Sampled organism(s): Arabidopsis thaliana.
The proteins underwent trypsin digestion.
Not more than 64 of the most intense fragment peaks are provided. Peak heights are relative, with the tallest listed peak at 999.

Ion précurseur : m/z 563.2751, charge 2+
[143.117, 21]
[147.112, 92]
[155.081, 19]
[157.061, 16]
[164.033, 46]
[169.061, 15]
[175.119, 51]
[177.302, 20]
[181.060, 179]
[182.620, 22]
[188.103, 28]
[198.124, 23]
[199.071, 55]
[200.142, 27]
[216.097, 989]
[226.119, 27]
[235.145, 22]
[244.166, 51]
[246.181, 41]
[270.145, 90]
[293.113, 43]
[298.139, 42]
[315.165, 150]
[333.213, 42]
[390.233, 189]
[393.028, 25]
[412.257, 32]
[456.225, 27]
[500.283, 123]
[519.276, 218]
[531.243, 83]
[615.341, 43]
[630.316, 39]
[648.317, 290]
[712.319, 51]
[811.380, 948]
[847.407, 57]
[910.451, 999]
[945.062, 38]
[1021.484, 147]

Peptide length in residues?
Its length is 10 residues.

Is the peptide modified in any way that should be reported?
No, nothing to report.

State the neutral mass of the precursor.
Neutral mass: 1124.536 Da; formula: (m/z − 1.00728) × 2.

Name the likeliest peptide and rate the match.
SQVYEEGSVK
Assignment confidence: almost certain

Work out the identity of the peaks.
147.112  y1
188.103  a2
199.071  b2-NH3
216.097  b2
246.181  y2
293.113  int. YE
298.139  b3-NH3
315.165  b3
333.213  y3
390.233  y4
519.276  y5
648.317  y6
811.380  y7
910.451  y8
1021.484  y9-NH3

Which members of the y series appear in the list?
y1, y2, y3, y4, y5, y6, y7 and y8.

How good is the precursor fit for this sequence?
Against the calculated m/z of 563.2748, the error is +0.6 ppm.